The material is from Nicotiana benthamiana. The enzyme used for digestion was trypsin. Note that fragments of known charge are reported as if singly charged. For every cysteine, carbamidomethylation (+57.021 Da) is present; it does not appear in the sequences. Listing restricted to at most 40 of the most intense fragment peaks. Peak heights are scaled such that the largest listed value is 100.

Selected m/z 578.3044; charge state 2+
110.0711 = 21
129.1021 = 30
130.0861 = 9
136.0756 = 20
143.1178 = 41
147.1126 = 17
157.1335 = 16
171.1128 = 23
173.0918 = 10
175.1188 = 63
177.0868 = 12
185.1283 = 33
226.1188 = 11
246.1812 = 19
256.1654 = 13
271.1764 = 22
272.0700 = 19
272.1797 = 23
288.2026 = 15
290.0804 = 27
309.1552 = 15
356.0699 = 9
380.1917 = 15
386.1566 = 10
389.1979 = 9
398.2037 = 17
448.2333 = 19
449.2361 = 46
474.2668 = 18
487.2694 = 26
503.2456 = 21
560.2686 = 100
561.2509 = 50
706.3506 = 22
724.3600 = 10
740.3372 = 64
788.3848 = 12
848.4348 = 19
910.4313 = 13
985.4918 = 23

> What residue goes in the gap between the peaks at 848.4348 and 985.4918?
gap=137.0570; residue=histidine (H); residue mass=137.0589

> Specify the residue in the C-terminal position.
Lysine (K).

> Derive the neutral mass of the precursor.
M = (m/z − 1.00728) × 2 = 1154.594 Da.

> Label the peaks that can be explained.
[(147.1126, "y1 +K"), (246.1812, "y2 +V"), (848.4348, "y8"), (985.4918, "y9 +H"), (171.1128, "b2 +GL"), (724.3600, "b7"), (398.2037, "b8++ +A"), (910.4313, "b9 +D"), (129.1021, "y1-H2O"), (130.0861, "y1-NH3"), (706.3506, "b7-H2O"), (389.1979, "b8-H2O++"), (143.1178, "a2"), (110.0711, "H immonium")]

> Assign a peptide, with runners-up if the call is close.
GLHSSIEADVK 99%

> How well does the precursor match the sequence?
From the calculated m/z, 578.3039, an error of +0.9 ppm follows.

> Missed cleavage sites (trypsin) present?
None present.

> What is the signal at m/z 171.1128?
The ion at m/z 171.1128 is b2, corresponding to the first 2 residues (GL), charge 1+.

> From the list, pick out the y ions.
y1, y2, y8 and y9.